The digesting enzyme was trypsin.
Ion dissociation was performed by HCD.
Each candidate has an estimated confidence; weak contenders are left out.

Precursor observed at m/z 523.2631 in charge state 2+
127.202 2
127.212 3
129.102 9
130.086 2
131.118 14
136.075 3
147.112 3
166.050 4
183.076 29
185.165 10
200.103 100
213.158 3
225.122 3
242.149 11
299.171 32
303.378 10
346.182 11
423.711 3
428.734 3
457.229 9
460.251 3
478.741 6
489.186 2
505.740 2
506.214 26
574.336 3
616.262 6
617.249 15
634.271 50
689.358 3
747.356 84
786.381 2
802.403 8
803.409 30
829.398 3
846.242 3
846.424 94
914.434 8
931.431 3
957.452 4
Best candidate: AQVLQC[Carbamidomethyl]GGGR
Confidence: 99%
Lower-ranked matches: none close
Mods: carbamidomethylation on C6
Explained intensity: 77%
Observed mass: 1044.512 Da
Fragment assignments:
mz,ion
183.076,b2-NH3+
185.165,internal VL-CO
200.103,b2+
213.158,internal VL
242.149,internal LQ
299.171,b3+
346.182,y4+
423.711,y8++
489.186,y5-NH3+
506.214,y5+
617.249,y6-NH3+
634.271,y6+
747.356,y7+
829.398,y8-NH3+
846.424,y8+
957.452,y9-NH3+